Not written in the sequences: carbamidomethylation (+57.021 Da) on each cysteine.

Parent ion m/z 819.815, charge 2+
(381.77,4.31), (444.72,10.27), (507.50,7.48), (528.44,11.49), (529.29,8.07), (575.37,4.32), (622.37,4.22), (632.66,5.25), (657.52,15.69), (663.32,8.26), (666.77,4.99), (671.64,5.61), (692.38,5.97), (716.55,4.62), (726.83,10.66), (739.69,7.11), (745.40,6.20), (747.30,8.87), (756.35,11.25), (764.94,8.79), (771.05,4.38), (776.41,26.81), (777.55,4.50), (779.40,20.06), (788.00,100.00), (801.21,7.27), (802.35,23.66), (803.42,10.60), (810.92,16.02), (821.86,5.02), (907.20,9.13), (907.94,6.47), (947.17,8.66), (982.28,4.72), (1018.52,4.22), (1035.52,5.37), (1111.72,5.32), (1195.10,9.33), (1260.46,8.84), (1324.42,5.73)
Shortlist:
  WGAECQSYEM[Oxidation]SM[Oxidation]K | 0.99
Mods: oxidation on M10 and oxidation on M12; Molecular formula: C67H99N17O25S3; Calculated mass: 1637.6160 Da; Bonds covered: 6 of 12; Order not fixed by the main ion series: G2-A3, E4-C5, S7-Y8, M10-K13
Marked peaks: 528.44 -> y(4), 657.52 -> y(5), 726.83 -> y(12)²⁺, 801.21 -> b(7)-H2O, 802.35 -> b(7)-NH3 or y(6)-H2O, 810.92 -> precursor-H2O²⁺, 907.20 -> y(7), 982.28 -> b(8), 1018.52 -> y(8)-NH3, 1035.52 -> y(8), 1324.42 -> y(10)

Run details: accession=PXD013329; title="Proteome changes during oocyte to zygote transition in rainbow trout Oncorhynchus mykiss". This sample is of Oncorhynchus mykiss origin. Sample conditions: material: egg; extract: 1% SDS lysate, in-gel trypsin digest. Protein digestion was performed with trypsin. Fragmentation was carried out by CID, with LTQ Orbitrap Elite as the instrument. Fragments were measured at unit resolution, so match them within 0.5 m/z.